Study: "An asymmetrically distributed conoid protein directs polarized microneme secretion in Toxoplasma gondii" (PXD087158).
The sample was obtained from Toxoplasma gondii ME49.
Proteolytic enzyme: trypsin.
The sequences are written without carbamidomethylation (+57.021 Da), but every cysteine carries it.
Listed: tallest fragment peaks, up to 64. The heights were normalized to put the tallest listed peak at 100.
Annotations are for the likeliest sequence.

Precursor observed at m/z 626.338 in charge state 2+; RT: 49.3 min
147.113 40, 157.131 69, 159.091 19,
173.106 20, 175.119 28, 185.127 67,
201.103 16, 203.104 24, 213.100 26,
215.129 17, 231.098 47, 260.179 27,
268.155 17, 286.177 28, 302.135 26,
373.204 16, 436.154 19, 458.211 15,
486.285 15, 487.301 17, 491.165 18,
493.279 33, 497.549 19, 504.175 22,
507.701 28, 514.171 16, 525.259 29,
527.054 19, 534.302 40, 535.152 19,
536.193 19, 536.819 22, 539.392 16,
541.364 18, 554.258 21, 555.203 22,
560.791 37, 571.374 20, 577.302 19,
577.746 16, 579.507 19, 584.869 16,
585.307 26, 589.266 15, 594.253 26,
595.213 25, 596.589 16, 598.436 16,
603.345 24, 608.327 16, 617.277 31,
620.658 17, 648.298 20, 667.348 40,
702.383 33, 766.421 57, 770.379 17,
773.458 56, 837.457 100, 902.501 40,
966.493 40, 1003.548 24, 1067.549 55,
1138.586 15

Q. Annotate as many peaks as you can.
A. 147.113 y1, 157.131 a2, 185.127 b2, 286.177 b3, 302.135 int(ATE), 560.791 y10-18^2+, 667.348 y5, 766.421 y6, 773.458 y7-64, 837.457 y7, 902.501 y8-64, 966.493 y8, 1003.548 y9-64, 1067.549 y9, 1138.586 y10

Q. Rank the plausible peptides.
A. LATEAVM[+15.9949]M[+15.9949]ILK - 99%

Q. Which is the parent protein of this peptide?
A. T-complex protein 1 subunit delta (TGME49_272910, A0A125YUI8), residues 524 to 534.

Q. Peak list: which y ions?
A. y1, y5, y6, y7, y8, y9 and y10.

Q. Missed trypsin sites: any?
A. Missed sites: 0.